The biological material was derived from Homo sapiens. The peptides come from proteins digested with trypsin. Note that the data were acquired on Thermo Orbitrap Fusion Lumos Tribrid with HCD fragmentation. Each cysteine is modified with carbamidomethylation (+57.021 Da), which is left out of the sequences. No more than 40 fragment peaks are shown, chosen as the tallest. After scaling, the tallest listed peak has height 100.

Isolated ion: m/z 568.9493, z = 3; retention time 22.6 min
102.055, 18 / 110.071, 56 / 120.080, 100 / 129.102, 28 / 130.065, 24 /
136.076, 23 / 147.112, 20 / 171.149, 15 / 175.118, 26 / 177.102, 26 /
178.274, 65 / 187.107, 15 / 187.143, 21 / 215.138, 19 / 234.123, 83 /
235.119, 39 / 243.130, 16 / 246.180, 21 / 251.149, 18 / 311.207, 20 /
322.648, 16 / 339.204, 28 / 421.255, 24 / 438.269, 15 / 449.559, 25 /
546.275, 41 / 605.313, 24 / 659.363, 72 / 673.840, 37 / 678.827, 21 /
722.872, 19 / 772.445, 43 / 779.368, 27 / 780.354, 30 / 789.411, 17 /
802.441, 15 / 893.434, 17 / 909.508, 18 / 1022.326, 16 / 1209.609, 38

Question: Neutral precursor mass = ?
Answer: 1703.826 Da, where the mass equals 3 times (m/z − 1.00728).

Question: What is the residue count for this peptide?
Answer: Residue count: 14.

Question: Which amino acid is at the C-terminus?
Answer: R (arginine).

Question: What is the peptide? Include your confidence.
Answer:
- NFPHGNEHLLNWAR (very strong, 99%)

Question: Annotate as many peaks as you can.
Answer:
- immonium E, 102.055
- immonium H, 110.071
- immonium F, 120.080
- y1, 175.118
- a2, 234.123
- internal-PH, 235.119
- internal-HL, 251.149
- y11³⁺, 449.559
- y4, 546.275
- y10²⁺, 605.313
- y5, 659.363
- y11²⁺, 673.840
- y6, 772.445
- y7, 909.508
- y10, 1209.609